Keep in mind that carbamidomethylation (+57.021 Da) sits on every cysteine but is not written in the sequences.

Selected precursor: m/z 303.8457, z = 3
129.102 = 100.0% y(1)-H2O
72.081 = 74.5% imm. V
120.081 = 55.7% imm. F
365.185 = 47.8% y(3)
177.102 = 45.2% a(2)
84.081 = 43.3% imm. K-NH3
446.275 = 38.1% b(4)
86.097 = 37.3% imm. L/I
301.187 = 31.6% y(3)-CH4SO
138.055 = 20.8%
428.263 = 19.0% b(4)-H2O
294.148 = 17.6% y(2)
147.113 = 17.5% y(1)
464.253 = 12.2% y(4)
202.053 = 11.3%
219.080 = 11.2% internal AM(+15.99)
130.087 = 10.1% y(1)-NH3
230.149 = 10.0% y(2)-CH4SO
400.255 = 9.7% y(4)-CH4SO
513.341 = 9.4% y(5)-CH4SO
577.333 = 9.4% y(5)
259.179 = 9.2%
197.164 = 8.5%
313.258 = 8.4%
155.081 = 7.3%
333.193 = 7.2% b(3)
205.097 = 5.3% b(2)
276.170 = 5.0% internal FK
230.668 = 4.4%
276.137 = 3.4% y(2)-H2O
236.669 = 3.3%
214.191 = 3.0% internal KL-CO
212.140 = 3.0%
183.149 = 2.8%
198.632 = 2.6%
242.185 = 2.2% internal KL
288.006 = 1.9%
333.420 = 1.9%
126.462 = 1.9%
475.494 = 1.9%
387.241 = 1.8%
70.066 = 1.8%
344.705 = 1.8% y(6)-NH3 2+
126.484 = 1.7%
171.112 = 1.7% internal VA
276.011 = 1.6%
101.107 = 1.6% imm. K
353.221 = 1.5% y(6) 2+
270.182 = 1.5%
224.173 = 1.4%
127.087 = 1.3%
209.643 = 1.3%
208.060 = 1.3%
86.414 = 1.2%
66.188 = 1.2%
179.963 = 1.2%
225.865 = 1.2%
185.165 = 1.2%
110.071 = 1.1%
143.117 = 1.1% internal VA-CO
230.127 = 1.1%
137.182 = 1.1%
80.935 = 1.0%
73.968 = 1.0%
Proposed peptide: GFKLVAM(+15.99)K (confidence 0.99)
PTMs: oxidation on M7; Formula: C42H72N10O10S; Monoisotopic mass: 908.5154 Da; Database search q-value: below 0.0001; Species: Sordaria macrospora; Measured neutral mass: 908.515 Da

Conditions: The sample originates from Sordaria macrospora. Sample conditions: strain: R19027 (wild type); genotype: wild type; genome: PRJNA391581; material: mycelium; time: 7 days; medium: BMM liquid medium; method: trypsin digestion, pH 8. The protein sample was treated with trypsin for digestion.